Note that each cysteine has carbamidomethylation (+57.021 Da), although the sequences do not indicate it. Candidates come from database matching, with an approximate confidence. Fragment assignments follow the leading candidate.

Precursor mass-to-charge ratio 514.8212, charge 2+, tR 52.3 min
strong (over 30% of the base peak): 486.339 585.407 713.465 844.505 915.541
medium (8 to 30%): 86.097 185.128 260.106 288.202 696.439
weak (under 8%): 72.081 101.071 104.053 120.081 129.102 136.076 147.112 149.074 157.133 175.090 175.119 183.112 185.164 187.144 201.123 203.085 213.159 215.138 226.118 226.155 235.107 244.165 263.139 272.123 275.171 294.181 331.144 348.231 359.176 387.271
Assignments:
175.119	y(1)
288.202	y(2)
387.271	y(3)
486.339	y(4)
585.407	y(5)
713.465	y(6)
844.505	y(7)
915.541	y(8)
185.128	b(2)
696.439	y(6)-NH3
157.133	a(2)
175.090	int. AM-CO
185.164	int. VL-CO
203.085	int. AM
213.159	int. VL
260.106	int. MQ
331.144	int. AMQ
359.176	int. MQV
72.081	V immonium
86.097	L/I immonium
101.071	Q immonium
104.053	M immonium
Assignment: LAMQVVVLR (fairly high)
Formula: C46H85N13O11S
Calculated monoisotopic mass: 1027.6212 Da
Precursor error: +6.4 ppm
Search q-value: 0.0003
Observed mass: 1027.628 Da
Residues whose order the peaks leave open: none

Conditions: The digestion used trypsin. The spectra were recorded on Q Exactive.